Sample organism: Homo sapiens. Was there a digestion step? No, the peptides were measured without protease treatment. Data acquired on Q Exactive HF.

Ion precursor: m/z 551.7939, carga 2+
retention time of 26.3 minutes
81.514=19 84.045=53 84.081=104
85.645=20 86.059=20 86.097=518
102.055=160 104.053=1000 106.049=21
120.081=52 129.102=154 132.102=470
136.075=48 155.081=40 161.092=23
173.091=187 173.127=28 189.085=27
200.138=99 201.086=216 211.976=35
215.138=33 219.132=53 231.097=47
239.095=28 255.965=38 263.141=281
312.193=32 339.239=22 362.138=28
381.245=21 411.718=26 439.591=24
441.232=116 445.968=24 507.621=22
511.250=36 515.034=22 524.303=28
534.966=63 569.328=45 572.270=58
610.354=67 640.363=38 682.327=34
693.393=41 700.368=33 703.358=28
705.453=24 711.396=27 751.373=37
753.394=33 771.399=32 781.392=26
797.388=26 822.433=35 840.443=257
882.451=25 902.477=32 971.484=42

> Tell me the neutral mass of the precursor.
The calculation (m/z − 1.00728) × 2 returns 1101.573 Da.

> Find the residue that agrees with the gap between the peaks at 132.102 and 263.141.
The gap equals 131.039 and corresponds to methionine (M), which has a residue mass of 131.040.

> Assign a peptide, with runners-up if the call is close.
  AEAKPITEML (firm)

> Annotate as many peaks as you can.
Imm-E-18 = 84.045 | Imm-K-17 = 84.081 | Imm-L/I = 86.097 | Imm-E = 102.055 | Imm-M = 104.053 | y1 = 132.102 | a2 = 173.091 | int. AK = 200.138 | b2 = 201.086 | int. IT = 215.138 | int. TE = 231.097 | y2 = 263.141 | int. PIT = 312.193 | int. KPI = 339.239 | int. TEM = 362.138 | b8-18^2+ = 411.718 | int. PITE = 441.232 | int. PITEM = 572.270 | b6 = 610.354 | b7-18 = 693.393 | b7 = 711.396 | b8-18 = 822.433 | b8 = 840.443 | b9 = 971.484

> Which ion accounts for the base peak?
m/z 104.053 corresponds to Imm-M, i.e. the immonium ion of methionine.